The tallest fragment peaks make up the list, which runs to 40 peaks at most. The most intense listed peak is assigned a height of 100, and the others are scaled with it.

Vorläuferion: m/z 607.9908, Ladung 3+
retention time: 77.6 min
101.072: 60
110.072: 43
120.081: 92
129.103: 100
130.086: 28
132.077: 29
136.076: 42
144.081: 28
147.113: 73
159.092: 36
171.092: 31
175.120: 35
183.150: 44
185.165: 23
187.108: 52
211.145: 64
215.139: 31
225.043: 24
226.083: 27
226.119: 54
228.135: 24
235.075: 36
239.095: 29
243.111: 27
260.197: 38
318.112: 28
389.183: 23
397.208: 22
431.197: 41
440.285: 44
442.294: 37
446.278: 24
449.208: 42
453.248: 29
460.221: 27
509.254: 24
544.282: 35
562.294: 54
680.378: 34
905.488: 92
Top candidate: M(ox)STLLINQPQYAWLK (0.99)
Calculated mass: 1820.9495 Da
Matched intensity: 52%
Backbone bonds with an ion: 8 of 14
From protein: Alpha-aminoadipic semialdehyde dehydrogenase (ALDH7A1, P49419)
Position in protein: 29-43
Species: Homo sapiens
Peak labels:
101.072: 60 <imm(Q)>
110.072: 43 <n/a>
120.081: 92 <n/a>
129.103: 100 <y1-H2O>
130.086: 28 <y1-NH3>
132.077: 29 <n/a>
136.076: 42 <imm(Y)>
144.081: 28 <n/a>
147.113: 73 <y1>
159.092: 36 <imm(W)>
171.092: 31 <n/a>
175.120: 35 <n/a>
183.150: 44 <n/a>
185.165: 23 <n/a>
187.108: 52 <n/a>
211.145: 64 <n/a>
215.139: 31 <n/a>
225.043: 24 <n/a>
226.083: 27 <n/a>
226.119: 54 <n/a>
228.135: 24 <n/a>
235.075: 36 <b2>
239.095: 29 <n/a>
243.111: 27 <n/a>
260.197: 38 <y2>
318.112: 28 <b3-H2O>
389.183: 23 <internal-PQY>
397.208: 22 <n/a>
431.197: 41 <b4-H2O>
440.285: 44 <n/a>
442.294: 37 <n/a>
446.278: 24 <y3>
449.208: 42 <b4>
453.248: 29 <y7^2>
460.221: 27 <internal-PQYA>
509.254: 24 <n/a>
544.282: 35 <b5-H2O>
562.294: 54 <b5>
680.378: 34 <y5>
905.488: 92 <y7>

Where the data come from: Derived from Homo sapiens. Sample conditions: material: liver tissue; method: LC-MS/MS, Q Exactive HF. Ion dissociation was performed by HCD.